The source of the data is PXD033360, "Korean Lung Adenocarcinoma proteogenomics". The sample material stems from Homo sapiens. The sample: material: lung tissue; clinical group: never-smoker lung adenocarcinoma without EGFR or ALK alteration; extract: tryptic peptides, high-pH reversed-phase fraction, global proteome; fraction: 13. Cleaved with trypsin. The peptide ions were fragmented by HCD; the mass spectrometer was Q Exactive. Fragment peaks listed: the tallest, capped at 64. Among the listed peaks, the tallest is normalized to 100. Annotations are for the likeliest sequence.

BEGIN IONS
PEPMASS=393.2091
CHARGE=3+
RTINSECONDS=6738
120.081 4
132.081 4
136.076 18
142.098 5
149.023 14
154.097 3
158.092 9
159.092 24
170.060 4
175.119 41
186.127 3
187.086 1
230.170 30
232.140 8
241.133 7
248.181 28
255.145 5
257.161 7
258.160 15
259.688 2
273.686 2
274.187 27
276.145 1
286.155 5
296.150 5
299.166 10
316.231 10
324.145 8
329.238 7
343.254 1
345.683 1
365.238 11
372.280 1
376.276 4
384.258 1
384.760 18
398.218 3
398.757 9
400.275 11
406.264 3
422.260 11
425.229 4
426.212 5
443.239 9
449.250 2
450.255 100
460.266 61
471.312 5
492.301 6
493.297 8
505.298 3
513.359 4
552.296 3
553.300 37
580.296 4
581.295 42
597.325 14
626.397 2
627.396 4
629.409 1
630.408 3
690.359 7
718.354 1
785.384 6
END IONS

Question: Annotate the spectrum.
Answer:
175.119  y1 +R
274.187  y2 +V
460.266  y3 +W
597.325  y4 +H
299.166  y4++
785.384  y6 +GM
450.255  b2 +[+229.1629]-YG
581.295  b3 +M
718.354  b4 +H
158.092  y1-NH3
257.161  y2-NH3
443.239  y3-NH3
580.296  y4-NH3
365.238  a1
422.260  a2
553.300  a3
690.359  a4
258.160  WV-CO internal
286.155  WV internal
296.150  HW-CO internal
324.145  HW internal
136.076  imm. Y
159.092  imm. W
230.170  tag ion

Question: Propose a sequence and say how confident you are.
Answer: [+229.1629]-YGMHWVR
Posterior probability: 0.99

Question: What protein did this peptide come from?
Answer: Immunoglobulin heavy variable 3-30-5 (IGHV3-30-5, P0DP03), residues 51 to 57 (other genes whose proteins hold it: 1).